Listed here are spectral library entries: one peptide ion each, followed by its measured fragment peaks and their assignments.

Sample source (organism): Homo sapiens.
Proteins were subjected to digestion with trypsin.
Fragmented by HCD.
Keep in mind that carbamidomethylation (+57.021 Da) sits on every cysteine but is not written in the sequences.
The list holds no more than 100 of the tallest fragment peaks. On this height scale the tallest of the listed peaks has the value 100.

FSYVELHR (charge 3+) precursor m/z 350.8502
110.07=5 = H immonium
120.08=100 = F immonium
129.10=4
136.07=1
136.08=24 = Y immonium
143.12=5
147.11=2
158.09=1 = y1-NH3
159.09=1
162.09=7
171.11=2
173.13=2
175.12=18 = y1
178.09=2
201.12=13 = int VE-CO
204.13=1
207.11=11 = a2
215.65=1
218.15=1
223.11=49 = int SY-CO
229.12=4 = int VE
235.11=2 = b2
235.14=16 = int YV-CO
251.10=18 = int SY
262.15=1
263.14=2 = int YV
268.65=4 = y4-H2O++
277.61=1
282.18=1
284.01=5
294.17=1 = y2-H2O
295.01=4
295.15=1 = y2-NH3
305.99=4
312.18=13 = y2
327.19=6 = y5++
395.62=1
402.21=4
408.72=2 = y6++
409.23=1
410.73=8
419.69=1
425.26=20 = y3
429.29=4
435.77=1
442.28=2
452.24=6 = y7++
455.17=1
494.27=1
528.36=4
536.29=4 = y4-H2O
537.28=1 = y4-NH3
554.30=50 = y4
561.56=1
636.35=2
653.37=44 = y5
Conf.: very high

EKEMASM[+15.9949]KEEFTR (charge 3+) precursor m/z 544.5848
130.09=4
130.11=14
131.08=3 = int AS-CO
139.09=6
143.08=3
147.11=5
153.07=4
154.05=4
158.09=6 = y1-NH3
159.08=4 = int AS
167.08=10
171.08=5
175.09=9 = int MA-CO
175.12=30 = y1
185.09=13 = b3-H2O++
195.11=15
203.09=7 = int MA
212.14=10
213.12=5
222.12=16
223.11=6
233.10=26 = int EM-CO
235.07=6 = int SM[+15.9949]
240.13=61 = b2-H2O
241.12=6 = b2-NH3
243.08=5 = int EM-H2O
249.12=3 = int FT
258.14=8 = b2
259.09=4 = int EE
259.14=9 = y2-NH3
261.09=16 = int EM
268.13=5 = y4-NH3++
276.14=5 = int M[+15.9949]K
276.17=11 = y2
281.16=4
286.14=11
290.12=4 = int MAS
311.17=3
314.12=6 = int EMA-H2O
323.17=4
332.13=5 = int EMA
341.18=3
351.17=14
369.18=27 = b3-H2O
370.21=3
383.14=4
387.19=13 = b3
396.70=4 = y6-NH3++
401.15=5
405.21=11 = y6++
406.21=6 = y3-NH3
423.24=31 = y3
424.22=5
435.21=3
446.73=9 = y7-CH4SO++
472.73=4
478.73=6 = y7++
481.24=6
490.25=21 = y8-CH4SO++
500.22=7 = b4-H2O
501.25=3
516.76=5
517.25=4
522.25=12 = y8++
525.76=24 = y9-CH4SO++
534.27=7 = y4-H2O
548.76=3 = y9-H2O++
552.28=63 = y4
557.76=12 = y9++
571.25=4 = b5-H2O
582.28=4
591.29=17 = y10-CH4SO++
606.29=3
612.28=5
623.28=7 = y10++
630.29=7
637.80=3
638.30=3
640.27=3
646.80=18
655.81=16 = y11-CH4SO++
658.29=3 = b6-H2O
663.31=15 = y5-H2O
678.80=5 = b11++
681.32=100 = y5
687.80=5 = y11++
691.30=4
741.32=5
759.33=4 = b7-CH4SO
792.39=4 = y6-NH3
809.42=55 = y6
819.40=3
892.45=19 = y7-CH4SO
956.45=5 = y7
961.48=4
979.49=25 = y8-CH4SO
1043.48=8 = y8
1050.52=21 = y9-CH4SO
1114.52=6 = y9
1181.56=3 = y10-CH4SO
Conf.: very high

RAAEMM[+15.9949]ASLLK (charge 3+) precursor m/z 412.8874
101.07=4
102.06=9 = E immonium
104.05=37 = M immonium
110.07=38
112.09=10 = R-NH3 immonium
115.09=11
120.08=26
126.05=3
129.10=69 = y1-H2O
130.05=11
130.09=43 = y1-NH3
131.30=3
136.08=14
140.14=3
143.12=5
147.11=41 = y1
151.52=3
154.12=3
165.99=2
166.06=12
173.09=2
173.13=10
175.12=25
183.08=3
183.12=3
183.15=3
187.11=9
198.43=22
198.44=26
198.44=3
199.18=4
201.12=5
207.12=13
211.12=4 = b2-NH3
211.14=3
219.08=3
228.15=4 = b2
233.13=3
235.12=40
254.15=19 = int ASL-H2O
260.20=17 = y2
271.19=11 = a3
272.16=12 = int ASL
288.10=3
299.18=20 = b3
304.25=5
305.05=2
307.70=3
326.65=2
329.18=4
334.66=3
341.22=3
343.18=3
354.17=3
373.28=9 = y3
377.69=3
385.24=3 = int ASLL
385.55=4
386.69=10
391.55=5 = prec-CH4SO+++
391.68=24
400.23=20 = a4
400.69=20
410.22=3 = b4-H2O
423.24=4
426.27=2
428.23=100 = b4
440.53=3
448.23=8
453.26=17
457.23=3
460.31=17 = y4
467.07=2
469.23=3
476.26=3
507.76=16
513.26=4
513.34=5 = y5-H2O
523.27=9
531.27=16 = a5
531.35=37 = y5
541.26=18 = b5-H2O
556.29=4
559.27=62 = b5
560.29=3
571.83=2
574.88=3
599.60=3
614.39=18 = y6-CH4SO
634.69=2
654.07=3
657.35=3
669.23=3
678.39=9 = y6
706.30=4 = b6
887.92=3
917.46=5
931.45=3
1017.12=3
1084.04=3
Conf.: very high